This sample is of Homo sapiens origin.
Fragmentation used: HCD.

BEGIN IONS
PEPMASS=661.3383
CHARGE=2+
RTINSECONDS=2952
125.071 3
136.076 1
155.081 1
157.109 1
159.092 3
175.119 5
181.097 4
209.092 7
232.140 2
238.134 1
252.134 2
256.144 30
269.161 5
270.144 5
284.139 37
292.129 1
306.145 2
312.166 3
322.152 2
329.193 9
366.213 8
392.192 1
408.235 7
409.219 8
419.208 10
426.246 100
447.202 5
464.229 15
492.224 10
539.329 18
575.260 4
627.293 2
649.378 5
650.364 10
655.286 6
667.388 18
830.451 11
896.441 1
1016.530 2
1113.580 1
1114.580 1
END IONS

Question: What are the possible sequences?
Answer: [Gln->pyro-Glu]-QPPWYQLPPGR (prob. 0.99)

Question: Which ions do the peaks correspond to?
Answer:
m/z 426.246: y4
m/z 284.139: int(PW)
m/z 256.144: int(PW-CO)
m/z 667.388: y6
m/z 539.329: y5
m/z 464.229: a4
m/z 830.451: y7
m/z 650.364: y6-NH3
m/z 492.224: b4
m/z 329.193: y3
m/z 409.219: y4-NH3
m/z 408.235: y4-H2O
m/z 209.092: b2
m/z 655.286: b5
m/z 447.202: int(PWY)
m/z 175.119: y1
m/z 181.097: a2
m/z 575.260: int(PWYQ)
m/z 312.166: y3-NH3
m/z 159.092: W immonium
m/z 627.293: a5
m/z 232.140: y2
m/z 306.145: b3
m/z 252.134: int(PPG)
m/z 1016.530: y8
m/z 157.109: y1-H2O
m/z 1114.580: y9 M+1
m/z 136.076: Y immonium
m/z 1113.580: y9
m/z 292.129: int(YQ)
m/z 155.081: int(PG)

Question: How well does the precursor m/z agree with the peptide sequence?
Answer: The calculated m/z is 661.3380, so the error is +0.4 ppm.

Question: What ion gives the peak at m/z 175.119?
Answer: Identity of m/z 175.119: y1 - the last residue (R), charge 1+.

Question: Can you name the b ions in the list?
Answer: b2, b3, b4 and b5.

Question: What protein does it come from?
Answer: Leukocyte receptor cluster member 1 (LENG1, Q96BZ8), residues 127 to 137.